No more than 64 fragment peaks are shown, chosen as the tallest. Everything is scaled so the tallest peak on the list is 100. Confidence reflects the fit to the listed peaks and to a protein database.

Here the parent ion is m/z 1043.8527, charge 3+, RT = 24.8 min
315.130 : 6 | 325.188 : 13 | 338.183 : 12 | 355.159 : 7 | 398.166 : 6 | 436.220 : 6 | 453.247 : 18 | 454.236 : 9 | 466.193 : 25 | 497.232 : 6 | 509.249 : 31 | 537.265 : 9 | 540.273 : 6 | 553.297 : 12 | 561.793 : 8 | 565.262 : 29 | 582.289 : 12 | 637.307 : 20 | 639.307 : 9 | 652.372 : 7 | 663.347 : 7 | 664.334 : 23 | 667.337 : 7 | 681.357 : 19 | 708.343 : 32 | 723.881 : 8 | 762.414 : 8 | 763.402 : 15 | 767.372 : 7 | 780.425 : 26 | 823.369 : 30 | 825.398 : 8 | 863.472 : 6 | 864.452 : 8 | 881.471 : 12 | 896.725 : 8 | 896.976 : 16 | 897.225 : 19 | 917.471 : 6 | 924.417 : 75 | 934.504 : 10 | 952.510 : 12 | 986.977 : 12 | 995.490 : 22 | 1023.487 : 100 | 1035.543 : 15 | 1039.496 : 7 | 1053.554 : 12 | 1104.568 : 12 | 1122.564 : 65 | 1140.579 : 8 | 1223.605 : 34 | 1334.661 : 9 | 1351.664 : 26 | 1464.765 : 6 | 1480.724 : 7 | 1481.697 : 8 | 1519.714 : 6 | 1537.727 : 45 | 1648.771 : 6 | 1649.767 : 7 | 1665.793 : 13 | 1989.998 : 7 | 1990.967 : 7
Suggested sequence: QPAADVVVTATSPNLQGEQTVVTDAQGNYR (99%)
Error: -0.4 ppm
Matched intensity: 81%
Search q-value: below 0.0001
Matched peaks:
315.130	int(QGE)
325.188	int(PNL)
338.183	y2
355.159	int(PAAD)
453.247	int(PNLQ)
466.193	b5-NH3
509.249	y4
553.297	int(PAADVV)
565.262	b6-NH3
582.289	b6
637.307	y5
639.307	int(PNLQGE)
663.347	b7-H2O
664.334	b7-NH3
667.337	y12-H2O++
681.357	b7
708.343	y6
762.414	b8-H2O
763.402	b8-NH3
780.425	b8
823.369	y7
863.472	b9-H2O
864.452	b9-NH3
881.471	b9
924.417	y8
934.504	b10-H2O
952.510	b10
986.977	y18-NH3++
995.490	y18++
1023.487	y9
1035.543	b11-H2O
1053.554	b11
1122.564	y10
1140.579	b12
1223.605	y11
1334.661	b14-NH3
1464.765	b15
1519.714	y14-H2O
1537.727	y14
1648.771	y15-NH3
1649.767	y15-NH3 isotope
1665.793	y15
1990.967	b20-NH3

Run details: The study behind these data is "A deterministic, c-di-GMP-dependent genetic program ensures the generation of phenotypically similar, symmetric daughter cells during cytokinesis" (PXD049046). The material is from Myxococcus xanthus. Recorded for this sample: material: cells; treatment: biotin 100 µM and cephalexin 35 µg/ml; time: 4 h; medium: 1% CTT liquid medium; extract: streptavidin enrichment of biotinylated proteins, on-bead tryptic digest. Proteins were proteolysed with trypsin. The spectra come from Orbitrap Exploris 480, and fragmentation was by HCD.